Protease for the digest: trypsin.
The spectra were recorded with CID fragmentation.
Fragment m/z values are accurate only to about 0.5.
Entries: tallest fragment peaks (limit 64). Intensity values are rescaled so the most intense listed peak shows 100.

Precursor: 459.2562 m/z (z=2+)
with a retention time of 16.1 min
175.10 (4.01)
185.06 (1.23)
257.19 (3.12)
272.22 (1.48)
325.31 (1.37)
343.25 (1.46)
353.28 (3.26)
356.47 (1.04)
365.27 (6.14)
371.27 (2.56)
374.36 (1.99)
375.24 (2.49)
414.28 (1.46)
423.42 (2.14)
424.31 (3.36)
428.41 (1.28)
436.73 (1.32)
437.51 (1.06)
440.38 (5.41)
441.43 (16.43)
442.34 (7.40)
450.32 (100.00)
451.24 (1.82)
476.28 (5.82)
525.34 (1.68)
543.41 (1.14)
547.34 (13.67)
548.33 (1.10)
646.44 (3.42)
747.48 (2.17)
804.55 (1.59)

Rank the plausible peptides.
{"LGTVATGNGK": "99%"}

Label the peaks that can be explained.
  375.24 y4
  476.28 y5
  547.34 y6
  646.44 y7
  747.48 y8
  371.27 b4
  442.34 b5
  543.41 b6
  365.27 y8-H2O++
  353.28 b4-H2O
  424.31 b5-H2O
  450.32 precursor-H2O++
  548.33 y6 iso1

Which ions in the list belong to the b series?
b4, b5 and b6.